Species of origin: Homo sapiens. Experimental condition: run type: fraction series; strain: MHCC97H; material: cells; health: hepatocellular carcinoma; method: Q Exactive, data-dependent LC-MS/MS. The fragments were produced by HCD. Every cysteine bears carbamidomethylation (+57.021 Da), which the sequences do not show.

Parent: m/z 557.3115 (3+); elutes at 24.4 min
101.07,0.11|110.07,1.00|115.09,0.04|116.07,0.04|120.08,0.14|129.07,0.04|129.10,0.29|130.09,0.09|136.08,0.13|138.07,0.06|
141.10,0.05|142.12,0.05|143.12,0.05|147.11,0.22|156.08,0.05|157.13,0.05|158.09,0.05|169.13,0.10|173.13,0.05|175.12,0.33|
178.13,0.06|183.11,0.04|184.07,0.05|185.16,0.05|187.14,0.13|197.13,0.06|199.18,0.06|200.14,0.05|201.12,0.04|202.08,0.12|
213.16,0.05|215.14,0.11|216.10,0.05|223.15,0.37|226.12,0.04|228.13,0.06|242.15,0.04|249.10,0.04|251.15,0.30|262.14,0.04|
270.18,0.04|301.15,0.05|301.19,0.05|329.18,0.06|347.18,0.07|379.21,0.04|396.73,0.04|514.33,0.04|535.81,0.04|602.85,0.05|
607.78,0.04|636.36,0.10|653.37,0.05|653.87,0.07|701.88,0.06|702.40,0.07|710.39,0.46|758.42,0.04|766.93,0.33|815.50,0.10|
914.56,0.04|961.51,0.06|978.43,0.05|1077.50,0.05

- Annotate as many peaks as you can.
  175.12 (y(1) +R); 636.36 (y(5)); 396.73 (y(6) 2+ +R); 602.85 (y(10) 2+); 653.37 (y(11) 2+ +T); 710.39 (y(12) 2+ +N); 766.93 (y(13) 2+ +L); 251.15 (b(2) +HL); 158.09 (y(1)-NH3); 701.88 (y(12)-NH3 2+); 758.42 (y(13)-NH3 2+); 347.18 (b(3)-H2O); 223.15 (a(2)); 169.13 (internal PV-CO); 187.14 (internal TL-CO); 197.13 (internal PV); 200.14 (internal LN-CO); 215.14 (internal TL); 216.10 (internal NT); 228.13 (internal LN); 329.18 (internal LNT); 101.07 (Imm-Q); 110.07 (Imm-H); 653.87 (y(11) 2+ iso1)

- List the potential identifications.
  HLNTLLGERPVQHR [0.99]

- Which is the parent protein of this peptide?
  Macrophage-capping protein (CAPG, P40121), residues 83 to 96.

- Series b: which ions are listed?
  b2.

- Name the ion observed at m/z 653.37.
  m/z 653.37 is identified as y(11) 2+, representing the last 11 residues (TLLGERPVQHR), charge 2+.

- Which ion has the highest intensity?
  m/z 110.07 is due to Imm-H, that is, the immonium ion of histidine.